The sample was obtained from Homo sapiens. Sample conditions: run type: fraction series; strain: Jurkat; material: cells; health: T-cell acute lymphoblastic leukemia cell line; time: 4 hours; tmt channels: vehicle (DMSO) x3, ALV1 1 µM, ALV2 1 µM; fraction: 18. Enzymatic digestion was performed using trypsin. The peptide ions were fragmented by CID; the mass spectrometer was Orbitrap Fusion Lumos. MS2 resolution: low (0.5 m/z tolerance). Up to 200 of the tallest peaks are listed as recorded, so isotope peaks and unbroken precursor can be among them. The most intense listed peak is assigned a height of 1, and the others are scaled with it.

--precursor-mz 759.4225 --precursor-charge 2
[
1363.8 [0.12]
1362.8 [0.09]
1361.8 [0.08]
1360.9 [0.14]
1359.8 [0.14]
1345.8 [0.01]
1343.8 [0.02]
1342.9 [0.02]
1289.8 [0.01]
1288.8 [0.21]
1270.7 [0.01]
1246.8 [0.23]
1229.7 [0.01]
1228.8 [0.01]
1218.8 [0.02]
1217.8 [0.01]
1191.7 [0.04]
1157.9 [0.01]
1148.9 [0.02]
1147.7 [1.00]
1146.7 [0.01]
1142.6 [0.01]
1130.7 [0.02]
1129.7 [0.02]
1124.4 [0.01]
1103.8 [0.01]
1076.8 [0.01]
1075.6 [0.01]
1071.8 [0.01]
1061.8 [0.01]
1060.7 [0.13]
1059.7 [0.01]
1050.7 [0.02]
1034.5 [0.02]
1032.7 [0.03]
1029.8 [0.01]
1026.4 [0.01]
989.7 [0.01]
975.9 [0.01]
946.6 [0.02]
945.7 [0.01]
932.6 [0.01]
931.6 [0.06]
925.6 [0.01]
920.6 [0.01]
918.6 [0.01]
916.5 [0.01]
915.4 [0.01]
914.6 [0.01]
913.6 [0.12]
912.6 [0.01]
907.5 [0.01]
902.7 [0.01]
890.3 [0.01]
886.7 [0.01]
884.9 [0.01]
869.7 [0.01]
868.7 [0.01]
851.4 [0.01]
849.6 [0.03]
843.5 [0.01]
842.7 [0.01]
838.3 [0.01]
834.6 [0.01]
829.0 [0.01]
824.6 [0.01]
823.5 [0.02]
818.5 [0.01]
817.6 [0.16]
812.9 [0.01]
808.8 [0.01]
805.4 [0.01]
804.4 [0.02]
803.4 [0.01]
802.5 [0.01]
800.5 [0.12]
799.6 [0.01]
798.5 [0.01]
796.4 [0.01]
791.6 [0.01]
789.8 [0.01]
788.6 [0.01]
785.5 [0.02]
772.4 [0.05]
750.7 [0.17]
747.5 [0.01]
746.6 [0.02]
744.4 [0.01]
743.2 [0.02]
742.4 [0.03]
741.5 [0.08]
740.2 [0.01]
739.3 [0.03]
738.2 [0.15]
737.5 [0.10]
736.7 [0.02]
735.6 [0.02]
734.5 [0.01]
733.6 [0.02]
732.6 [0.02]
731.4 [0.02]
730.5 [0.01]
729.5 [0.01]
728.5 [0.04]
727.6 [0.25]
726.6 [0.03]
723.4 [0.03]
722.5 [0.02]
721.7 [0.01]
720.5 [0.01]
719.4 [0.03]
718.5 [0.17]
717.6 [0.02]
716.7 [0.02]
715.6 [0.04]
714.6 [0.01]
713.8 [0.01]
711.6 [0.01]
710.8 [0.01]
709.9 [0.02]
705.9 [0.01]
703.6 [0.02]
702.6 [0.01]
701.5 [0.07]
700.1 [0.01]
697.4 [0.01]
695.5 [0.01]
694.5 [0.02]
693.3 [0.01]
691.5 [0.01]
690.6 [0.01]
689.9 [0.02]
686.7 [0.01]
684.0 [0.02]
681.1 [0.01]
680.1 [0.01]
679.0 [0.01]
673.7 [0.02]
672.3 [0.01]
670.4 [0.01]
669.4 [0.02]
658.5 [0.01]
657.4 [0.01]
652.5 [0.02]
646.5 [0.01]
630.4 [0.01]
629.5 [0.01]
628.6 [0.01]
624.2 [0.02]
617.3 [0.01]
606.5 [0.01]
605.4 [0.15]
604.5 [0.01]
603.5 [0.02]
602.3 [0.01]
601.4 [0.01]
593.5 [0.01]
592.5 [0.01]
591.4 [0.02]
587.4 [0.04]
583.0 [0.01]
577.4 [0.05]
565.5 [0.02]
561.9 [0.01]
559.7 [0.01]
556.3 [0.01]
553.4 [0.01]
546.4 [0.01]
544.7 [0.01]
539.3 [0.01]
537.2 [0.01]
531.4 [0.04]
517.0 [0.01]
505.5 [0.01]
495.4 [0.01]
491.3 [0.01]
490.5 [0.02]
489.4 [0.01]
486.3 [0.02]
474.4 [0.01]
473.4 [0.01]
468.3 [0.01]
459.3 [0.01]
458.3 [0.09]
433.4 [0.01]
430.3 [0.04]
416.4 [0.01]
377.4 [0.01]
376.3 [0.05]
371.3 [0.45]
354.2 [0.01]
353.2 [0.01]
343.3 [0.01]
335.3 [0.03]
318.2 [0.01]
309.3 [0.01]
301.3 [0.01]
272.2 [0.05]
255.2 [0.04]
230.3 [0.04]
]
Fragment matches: 272.2 -> y2 | 371.3 -> y3 | 486.3 -> y4 | 701.5 -> y6 | 800.5 -> y7 | 913.6 -> y8 | 1060.7 -> y9 | 1191.7 -> y10 | 458.3 -> b2 | 605.4 -> b3 | 718.5 -> b4 | 817.6 -> b5 | 931.6 -> b6 | 1032.7 -> b7 | 1147.7 -> b8 | 1246.8 -> b9 | 1343.8 -> b10 | 255.2 -> y2-NH3 | 1130.7 -> b8-NH3 | 430.3 -> a2 | 577.4 -> a3 | 750.7 -> parent-H2O^2+ | 459.3 -> b2 isotope | 606.5 -> b3 isotope | 702.6 -> y6 isotope | 719.4 -> b4 isotope | 818.5 -> b5 isotope | 932.6 -> b6 isotope | 1061.8 -> y9 isotope | 1148.9 -> b8 isotope
Proposed peptide: [TMT6plex]-PMFIVNTN[Deamidated]VPR
Assignment confidence: 0.99
Close rivals: none close
Molecular formula: C66[13C]4H113N16[15N]O18S
Precursor mass error: +2.0 ppm
Matched intensity: 48%
Cleavages seen: 10 of 10
Observed mass: 1516.830 Da